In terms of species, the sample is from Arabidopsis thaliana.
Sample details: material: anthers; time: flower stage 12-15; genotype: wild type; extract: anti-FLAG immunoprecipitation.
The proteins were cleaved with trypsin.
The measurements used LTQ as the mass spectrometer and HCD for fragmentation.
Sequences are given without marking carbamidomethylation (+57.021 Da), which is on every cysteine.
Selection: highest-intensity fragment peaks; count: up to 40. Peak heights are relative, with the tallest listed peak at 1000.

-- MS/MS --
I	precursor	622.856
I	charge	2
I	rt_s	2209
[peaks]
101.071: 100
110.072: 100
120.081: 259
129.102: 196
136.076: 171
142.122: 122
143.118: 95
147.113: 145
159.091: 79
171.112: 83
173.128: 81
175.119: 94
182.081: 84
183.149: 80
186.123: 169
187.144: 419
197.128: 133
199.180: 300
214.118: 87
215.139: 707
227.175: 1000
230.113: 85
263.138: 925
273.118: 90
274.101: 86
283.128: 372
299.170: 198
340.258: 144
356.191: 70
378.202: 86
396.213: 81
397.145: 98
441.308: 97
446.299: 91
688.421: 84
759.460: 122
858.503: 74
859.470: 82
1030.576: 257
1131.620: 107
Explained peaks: 129.10 (y1-H2O); 147.11 (y1); 187.14 (a2); 197.13 (b2-H2O); 215.14 (b2); 274.10 (int. TGD); 446.30 (y4); 759.46 (y7); 1030.58 (y10); 1131.62 (y11)
Shortlist:
- ITGDVEAISLVK [very likely, 90%]
PTMs: none; Chemical formula: C55H97N13O19; Bonds covered: 5 of 11; Neutral mass: 1243.697 Da; Order not fixed by the main ion series: G3-V5, E6-I8, S9-V11